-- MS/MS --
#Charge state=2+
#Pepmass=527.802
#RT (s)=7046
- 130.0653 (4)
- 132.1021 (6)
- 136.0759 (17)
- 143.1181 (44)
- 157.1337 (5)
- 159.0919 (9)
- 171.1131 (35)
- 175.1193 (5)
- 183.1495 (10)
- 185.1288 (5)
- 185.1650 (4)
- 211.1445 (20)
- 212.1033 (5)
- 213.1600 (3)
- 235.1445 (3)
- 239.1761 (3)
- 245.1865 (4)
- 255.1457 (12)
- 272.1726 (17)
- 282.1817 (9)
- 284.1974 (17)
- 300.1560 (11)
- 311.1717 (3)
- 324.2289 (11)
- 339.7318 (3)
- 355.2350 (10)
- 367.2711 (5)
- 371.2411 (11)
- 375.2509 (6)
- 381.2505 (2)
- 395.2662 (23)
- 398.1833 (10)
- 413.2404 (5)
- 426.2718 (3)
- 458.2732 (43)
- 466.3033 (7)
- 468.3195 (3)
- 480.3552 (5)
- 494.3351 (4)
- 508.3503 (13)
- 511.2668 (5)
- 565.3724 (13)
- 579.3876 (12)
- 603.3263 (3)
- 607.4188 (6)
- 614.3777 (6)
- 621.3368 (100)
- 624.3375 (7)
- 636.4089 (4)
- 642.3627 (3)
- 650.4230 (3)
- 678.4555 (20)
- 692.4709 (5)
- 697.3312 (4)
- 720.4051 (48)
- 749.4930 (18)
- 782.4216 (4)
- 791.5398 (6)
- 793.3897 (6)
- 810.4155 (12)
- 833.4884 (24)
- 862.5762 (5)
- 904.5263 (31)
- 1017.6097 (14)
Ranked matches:
* LGELPNWIL | likely, 80%
Precursor neutral mass: 1053.589 Da
Ions assigned: 132.1021: y1, 245.1865: y2, 642.3627: y5, 171.1131: b2, 300.1560: b3, 413.2404: b4, 624.3375: b6, 810.4155: b7, 793.3897: b7-17, 143.1181: a2, 782.4216: a7, 159.0919: W immonium

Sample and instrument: The sample was taken from Cricetulus griseus. Conditions of this sample: strain: CHO-K1GS (non-antibody producing); material: cell pellet; medium: CD FortiCHO with 4 mM L-glutamine; treatment: cycloheximide before harvest; dose: 100 µg/ml for 5 min; time: 96 h (exponential phase). enzyme=trypsin. Acquired on Orbitrap Eclipse with HCD.